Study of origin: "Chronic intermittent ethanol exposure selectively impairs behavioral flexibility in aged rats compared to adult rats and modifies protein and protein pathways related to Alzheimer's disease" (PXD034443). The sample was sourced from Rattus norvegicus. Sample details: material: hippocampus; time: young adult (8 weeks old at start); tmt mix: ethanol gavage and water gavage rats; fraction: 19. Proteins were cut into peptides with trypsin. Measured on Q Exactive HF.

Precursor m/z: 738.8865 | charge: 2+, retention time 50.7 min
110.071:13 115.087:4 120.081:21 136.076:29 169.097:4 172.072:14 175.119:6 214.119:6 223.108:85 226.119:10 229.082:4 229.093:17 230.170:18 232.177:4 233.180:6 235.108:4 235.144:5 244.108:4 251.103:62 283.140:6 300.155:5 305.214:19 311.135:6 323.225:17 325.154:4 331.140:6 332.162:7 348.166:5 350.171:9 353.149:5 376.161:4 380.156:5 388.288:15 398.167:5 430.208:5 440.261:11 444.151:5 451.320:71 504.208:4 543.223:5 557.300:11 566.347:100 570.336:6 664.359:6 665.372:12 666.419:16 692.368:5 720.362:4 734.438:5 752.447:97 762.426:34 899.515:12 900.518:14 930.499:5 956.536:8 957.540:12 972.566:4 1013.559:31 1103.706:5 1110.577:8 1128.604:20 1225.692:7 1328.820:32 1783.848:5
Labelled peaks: y1 451.320 | y2 566.347 | y4 752.447 | y5 899.515 | y6 956.536 | y7 1013.559 | b2 251.103 | b3 350.171 | y4-H2O 734.438 | y8-NH3 1110.577 | b3-H2O 332.162 | b5-NH3 504.208 | a2 223.108 | NG internal 172.072 | VN internal 214.119 | NGG internal 229.093 | FS internal 235.108 | NGGF internal 376.161 | imm. F 120.081 | imm. Y 136.076 | cleaved tag 305.214 | y5 13C 900.518
Interpretation: SYVNGGFSVDK(+304.21)
Estimated probability: 99%
Elemental formula: C60[13C]7H102N14[15N]2O21; Mass error: +0.2 ppm; Intensity explained: 63%; Bonds covered: 8 of 10; Protein match: Excitatory amino acid transporter 3 (Slc1a1, P51907); Measured neutral mass: 1475.758 Da; Stretches of unproven order: S1-Y2, S8-V9